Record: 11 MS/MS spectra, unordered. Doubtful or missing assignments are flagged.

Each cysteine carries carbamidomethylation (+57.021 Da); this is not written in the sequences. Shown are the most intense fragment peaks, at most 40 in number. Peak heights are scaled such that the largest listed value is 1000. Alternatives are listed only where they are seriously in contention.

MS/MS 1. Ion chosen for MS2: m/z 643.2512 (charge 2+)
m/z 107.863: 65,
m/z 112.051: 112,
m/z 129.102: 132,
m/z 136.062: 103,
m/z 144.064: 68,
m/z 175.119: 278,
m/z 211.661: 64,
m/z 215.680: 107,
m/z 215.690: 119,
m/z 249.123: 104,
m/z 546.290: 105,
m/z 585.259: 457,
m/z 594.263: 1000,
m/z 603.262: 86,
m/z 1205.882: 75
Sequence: no confident match

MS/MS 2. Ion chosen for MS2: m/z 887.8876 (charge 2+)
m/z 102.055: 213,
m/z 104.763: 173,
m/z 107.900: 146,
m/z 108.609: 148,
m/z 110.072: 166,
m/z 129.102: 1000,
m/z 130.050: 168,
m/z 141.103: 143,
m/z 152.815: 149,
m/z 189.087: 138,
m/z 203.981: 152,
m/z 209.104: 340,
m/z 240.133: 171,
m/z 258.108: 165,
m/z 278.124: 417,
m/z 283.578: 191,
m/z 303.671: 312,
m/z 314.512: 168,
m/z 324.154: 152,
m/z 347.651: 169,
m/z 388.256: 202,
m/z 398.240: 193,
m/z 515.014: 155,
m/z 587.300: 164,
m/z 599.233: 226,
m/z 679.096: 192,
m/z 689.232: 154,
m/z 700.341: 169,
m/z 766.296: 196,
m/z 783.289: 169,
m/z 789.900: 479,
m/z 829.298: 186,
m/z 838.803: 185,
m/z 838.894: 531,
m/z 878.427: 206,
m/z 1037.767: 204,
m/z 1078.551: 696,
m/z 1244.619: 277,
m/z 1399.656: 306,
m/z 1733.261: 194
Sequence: no peptide assigned

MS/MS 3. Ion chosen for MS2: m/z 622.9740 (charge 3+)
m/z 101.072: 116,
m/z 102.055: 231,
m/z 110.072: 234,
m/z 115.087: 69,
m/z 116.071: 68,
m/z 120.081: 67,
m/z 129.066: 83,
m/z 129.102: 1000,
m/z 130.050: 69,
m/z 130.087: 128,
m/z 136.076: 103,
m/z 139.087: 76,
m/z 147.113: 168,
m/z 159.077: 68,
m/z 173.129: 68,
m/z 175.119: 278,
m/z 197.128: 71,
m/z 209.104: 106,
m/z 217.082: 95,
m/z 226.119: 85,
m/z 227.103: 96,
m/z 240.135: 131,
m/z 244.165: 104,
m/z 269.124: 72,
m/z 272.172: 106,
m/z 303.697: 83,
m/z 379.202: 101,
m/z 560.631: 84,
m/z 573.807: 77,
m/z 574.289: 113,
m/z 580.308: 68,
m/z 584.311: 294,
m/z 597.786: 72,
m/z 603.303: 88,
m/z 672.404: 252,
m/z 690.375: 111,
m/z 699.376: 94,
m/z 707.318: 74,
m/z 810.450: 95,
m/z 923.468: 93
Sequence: not identified

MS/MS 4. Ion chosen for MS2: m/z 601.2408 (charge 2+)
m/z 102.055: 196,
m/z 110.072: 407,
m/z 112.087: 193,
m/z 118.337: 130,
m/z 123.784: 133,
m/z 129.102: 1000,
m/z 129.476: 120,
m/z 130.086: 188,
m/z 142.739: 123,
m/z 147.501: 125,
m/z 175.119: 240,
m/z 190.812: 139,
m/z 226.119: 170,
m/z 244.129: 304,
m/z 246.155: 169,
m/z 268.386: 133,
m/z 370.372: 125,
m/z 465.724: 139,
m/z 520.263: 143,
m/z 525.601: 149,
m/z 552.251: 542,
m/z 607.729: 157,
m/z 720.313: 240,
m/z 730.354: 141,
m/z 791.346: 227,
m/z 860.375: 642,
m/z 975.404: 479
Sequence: no reliable match

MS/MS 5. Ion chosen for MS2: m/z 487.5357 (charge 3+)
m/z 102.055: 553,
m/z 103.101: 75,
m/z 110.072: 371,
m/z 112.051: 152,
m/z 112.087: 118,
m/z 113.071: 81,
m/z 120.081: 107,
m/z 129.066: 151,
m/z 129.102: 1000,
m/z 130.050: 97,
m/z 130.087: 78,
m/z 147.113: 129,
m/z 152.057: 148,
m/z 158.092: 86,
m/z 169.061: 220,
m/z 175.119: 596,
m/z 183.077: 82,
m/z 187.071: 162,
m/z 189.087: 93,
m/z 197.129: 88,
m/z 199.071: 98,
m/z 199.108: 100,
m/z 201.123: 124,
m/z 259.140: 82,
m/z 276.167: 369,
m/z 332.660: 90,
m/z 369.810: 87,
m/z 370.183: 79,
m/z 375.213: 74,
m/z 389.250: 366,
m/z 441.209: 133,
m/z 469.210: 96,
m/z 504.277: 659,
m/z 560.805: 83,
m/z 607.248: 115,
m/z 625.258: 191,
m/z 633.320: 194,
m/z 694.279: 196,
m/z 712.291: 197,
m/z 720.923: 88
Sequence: EGGSKS[+79.9663]DSEDITR - 40%; EGGS[+79.9663]KSDSEDITR - 35%; EGGSKSDS[+79.9663]EDITR - 20%
Too few site-determining ions to place the modification firmly.
Annotation under the best match: 175.119: y1 | 276.167: y2 | 389.250: y3 | 504.277: y4 | 633.320: y5 | 187.071: b2 | 158.092: y1-NH3 | 259.140: y2-NH3 | 169.061: b2-H2O | 441.209: b5-H2O | 102.055: a1 | 112.087: immonium R-NH3

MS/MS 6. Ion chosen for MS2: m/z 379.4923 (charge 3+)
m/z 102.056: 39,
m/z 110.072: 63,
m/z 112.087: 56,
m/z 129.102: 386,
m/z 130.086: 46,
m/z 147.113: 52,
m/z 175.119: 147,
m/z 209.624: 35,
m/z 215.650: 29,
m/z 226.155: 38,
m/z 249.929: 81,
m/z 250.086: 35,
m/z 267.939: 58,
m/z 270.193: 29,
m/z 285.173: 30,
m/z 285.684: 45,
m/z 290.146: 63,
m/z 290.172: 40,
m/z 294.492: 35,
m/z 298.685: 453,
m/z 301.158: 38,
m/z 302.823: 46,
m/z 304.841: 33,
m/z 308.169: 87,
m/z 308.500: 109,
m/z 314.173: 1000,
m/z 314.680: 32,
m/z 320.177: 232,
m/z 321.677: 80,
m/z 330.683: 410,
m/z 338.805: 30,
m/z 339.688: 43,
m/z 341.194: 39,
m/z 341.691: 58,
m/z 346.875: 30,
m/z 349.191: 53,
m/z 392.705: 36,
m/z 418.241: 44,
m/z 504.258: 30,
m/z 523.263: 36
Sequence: no reliable match

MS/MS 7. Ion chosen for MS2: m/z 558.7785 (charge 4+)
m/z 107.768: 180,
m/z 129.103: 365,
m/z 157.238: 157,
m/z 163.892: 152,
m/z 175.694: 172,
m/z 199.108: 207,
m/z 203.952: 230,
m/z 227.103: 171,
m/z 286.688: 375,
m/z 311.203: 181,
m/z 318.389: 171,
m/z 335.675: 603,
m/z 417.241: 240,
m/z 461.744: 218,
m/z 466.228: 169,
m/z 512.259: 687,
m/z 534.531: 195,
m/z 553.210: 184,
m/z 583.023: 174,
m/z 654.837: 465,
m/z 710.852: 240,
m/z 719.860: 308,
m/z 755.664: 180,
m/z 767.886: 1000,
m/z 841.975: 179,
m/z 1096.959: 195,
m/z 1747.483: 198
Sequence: unassigned

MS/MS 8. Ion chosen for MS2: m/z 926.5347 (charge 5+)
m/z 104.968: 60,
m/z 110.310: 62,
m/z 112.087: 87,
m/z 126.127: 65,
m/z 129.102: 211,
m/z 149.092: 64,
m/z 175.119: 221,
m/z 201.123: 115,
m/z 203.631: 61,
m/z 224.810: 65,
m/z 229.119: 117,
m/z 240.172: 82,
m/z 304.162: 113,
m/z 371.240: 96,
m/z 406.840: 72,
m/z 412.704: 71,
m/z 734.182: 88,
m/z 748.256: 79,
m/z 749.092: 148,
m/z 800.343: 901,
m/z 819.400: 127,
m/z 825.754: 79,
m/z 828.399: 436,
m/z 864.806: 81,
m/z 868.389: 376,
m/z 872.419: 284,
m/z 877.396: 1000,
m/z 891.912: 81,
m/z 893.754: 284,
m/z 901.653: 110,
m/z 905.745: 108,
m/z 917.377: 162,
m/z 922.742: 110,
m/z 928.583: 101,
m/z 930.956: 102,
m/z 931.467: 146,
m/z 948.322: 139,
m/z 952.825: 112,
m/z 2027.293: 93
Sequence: no peptide assigned

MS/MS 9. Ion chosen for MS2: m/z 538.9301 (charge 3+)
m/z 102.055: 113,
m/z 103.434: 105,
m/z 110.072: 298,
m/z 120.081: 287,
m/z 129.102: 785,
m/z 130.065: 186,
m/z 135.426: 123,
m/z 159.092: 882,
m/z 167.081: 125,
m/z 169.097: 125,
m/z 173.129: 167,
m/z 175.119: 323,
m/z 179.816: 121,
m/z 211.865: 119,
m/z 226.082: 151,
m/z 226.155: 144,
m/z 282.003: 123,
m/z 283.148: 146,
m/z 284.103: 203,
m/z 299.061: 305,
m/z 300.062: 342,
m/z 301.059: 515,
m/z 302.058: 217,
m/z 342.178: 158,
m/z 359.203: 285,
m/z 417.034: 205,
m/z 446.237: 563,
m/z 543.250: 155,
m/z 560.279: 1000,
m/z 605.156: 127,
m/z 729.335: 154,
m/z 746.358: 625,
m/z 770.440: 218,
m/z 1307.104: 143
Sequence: unassigned

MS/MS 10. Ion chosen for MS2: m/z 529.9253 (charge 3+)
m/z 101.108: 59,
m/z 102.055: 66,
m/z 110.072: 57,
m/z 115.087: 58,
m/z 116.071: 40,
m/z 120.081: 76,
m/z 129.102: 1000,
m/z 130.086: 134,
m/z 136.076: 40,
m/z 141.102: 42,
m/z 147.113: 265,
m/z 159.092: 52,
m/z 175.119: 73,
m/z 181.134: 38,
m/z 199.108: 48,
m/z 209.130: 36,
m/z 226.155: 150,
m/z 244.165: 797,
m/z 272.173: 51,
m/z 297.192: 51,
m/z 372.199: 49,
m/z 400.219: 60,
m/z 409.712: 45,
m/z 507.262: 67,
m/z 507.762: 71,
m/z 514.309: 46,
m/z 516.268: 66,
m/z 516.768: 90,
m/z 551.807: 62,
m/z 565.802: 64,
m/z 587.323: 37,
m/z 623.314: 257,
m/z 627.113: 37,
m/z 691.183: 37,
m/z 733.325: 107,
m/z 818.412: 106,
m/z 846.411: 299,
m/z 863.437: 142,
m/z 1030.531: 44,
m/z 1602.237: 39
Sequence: unknown

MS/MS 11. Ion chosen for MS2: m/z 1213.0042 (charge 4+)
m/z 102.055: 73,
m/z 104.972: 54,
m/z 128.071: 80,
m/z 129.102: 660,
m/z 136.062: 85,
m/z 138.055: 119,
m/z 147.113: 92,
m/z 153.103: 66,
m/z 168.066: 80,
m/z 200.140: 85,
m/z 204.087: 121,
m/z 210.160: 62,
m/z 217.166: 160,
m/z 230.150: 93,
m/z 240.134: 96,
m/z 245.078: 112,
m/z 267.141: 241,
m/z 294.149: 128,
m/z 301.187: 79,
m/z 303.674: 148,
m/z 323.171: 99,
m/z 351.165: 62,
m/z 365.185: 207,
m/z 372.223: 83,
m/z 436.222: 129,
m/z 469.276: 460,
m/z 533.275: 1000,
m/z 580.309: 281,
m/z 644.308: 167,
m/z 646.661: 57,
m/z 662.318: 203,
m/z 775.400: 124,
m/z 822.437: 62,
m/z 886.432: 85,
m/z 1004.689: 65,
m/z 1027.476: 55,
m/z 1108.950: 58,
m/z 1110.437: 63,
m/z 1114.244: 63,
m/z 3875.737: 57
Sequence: unknown

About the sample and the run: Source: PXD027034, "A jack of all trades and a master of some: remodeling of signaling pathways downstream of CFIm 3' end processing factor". The sample is from Homo sapiens. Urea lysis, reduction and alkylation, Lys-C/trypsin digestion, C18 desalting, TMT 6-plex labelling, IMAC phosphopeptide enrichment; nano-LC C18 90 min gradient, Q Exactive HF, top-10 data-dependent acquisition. MS instrument: Q Exactive HF.